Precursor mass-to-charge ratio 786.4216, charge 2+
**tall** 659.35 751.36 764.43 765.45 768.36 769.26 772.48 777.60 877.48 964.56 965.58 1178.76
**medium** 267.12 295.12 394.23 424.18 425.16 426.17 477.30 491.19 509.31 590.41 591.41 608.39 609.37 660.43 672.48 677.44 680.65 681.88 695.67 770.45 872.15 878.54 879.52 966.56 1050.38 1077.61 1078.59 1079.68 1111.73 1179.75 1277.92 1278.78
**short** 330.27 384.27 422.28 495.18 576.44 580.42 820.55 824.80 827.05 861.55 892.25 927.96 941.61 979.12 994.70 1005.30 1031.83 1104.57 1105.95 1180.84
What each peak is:
m/z 764.43: y6
m/z 877.48: y7 +I
m/z 964.56: y8 +S
m/z 1077.61: y9 +L
m/z 1178.76: y10 +T
m/z 1277.92: y11 +V
m/z 295.12: b2 +FF
m/z 394.23: b3 +V
m/z 495.18: b4 +T
m/z 608.39: b5 +L
m/z 477.30: b4-H2O
m/z 590.41: b5-H2O
m/z 677.44: b6-H2O
m/z 267.12: a2
m/z 580.42: a5
m/z 777.60: precursor-H2O(2+)
m/z 609.37: b5 isotope
m/z 765.45: y6 isotope
m/z 878.54: y7 isotope
m/z 965.58: y8 isotope
m/z 1078.59: y9 isotope
m/z 1179.75: y10 isotope
m/z 1278.78: y11 isotope
Putative IDs:
* FFVTLSIPEYIDK (very strong, 99%)
PTMs: none
Monoisotopic mass: 1570.8283 Da
Mass error: +0.2 ppm
Matched intensity: 53%
Cleavages seen: 6 of 12
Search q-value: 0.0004
Measured neutral mass: 1570.829 Da
Order not fixed by the main ion series: P8-K13

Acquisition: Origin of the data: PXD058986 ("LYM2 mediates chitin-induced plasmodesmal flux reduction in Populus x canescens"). Species sampled: Populus tremula x Populus alba. Conditions of this sample: strain: INRA 717-1B4; material: leaf; extract: chitin bead affinity pull-down, SDS-PAGE gel slice in-gel tryptic digest. The enzyme used for digestion was trypsin. Data acquired on LTQ Orbitrap Velos. Fragment masses are of low resolution, good to about 0.5 m/z.